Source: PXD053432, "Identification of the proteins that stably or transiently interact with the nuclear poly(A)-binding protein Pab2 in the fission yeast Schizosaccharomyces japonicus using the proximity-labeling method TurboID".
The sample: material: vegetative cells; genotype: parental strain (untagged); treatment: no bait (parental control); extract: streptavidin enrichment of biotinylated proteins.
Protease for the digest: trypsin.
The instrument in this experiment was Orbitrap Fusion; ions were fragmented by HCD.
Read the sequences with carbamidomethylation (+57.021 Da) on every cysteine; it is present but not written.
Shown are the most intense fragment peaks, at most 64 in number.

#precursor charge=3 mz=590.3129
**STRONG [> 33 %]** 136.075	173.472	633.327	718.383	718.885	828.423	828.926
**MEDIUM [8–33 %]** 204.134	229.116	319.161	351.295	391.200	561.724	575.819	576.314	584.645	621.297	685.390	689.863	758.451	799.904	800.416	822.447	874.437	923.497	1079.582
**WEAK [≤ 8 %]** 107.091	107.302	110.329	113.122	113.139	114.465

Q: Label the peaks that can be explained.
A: {"Imm-Y": 136.075, "y2": 204.134, "y3": 319.161, "b4": 391.200, "y12^2": 575.819, "precursor-NH3^3": 584.645, "y13^2": 633.327, "y7": 685.390, "y14^2": 689.863, "y15^2": 718.383, "y15^2 13C": 718.885, "y16^2": 799.904, "y8": 822.447, "y17^2": 828.423, "y17^2 13C": 828.926, "y9": 923.497, "y11": 1079.582}

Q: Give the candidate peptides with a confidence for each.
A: LGYGLDAGVTHGPLVN[Deamidated]GK
Confidence in the match: 99%

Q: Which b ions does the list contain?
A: b4.